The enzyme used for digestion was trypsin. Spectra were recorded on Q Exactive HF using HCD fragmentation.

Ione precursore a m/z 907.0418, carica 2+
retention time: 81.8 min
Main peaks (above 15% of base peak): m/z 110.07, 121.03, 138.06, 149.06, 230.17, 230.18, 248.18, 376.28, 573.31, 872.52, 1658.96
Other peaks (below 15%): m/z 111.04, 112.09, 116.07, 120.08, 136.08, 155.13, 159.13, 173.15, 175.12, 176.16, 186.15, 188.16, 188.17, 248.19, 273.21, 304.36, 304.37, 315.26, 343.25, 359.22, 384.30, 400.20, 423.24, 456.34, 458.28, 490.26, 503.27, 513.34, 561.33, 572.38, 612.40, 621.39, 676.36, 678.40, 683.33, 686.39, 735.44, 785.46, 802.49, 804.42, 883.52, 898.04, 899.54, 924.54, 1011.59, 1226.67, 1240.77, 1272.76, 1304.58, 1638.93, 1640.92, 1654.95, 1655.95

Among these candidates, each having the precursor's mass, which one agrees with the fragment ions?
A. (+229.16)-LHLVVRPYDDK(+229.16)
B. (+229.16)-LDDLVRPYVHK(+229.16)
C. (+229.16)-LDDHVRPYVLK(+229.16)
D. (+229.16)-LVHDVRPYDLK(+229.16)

Selected: B, (+229.16)-LDDLVRPYVHK(+229.16). The b and y ions that match come to 2 for A, 11 for B, 6 for C and 3 for D.

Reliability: 0.99
Labelled peaks:
376.28,y1
513.34,y2
612.40,y3
872.52,y5
1240.77,y8
678.40,y9^2+
343.25,b1
458.28,b2
573.31,b3
686.39,b4
785.46,b5
1011.59,y6-NH3
924.54,b6-NH3
315.26,a1
898.04,prec-H2O^2+
400.20,int YVH
110.07,Imm-H
112.09,Imm-R-NH3
136.08,Imm-Y
230.17,tag ion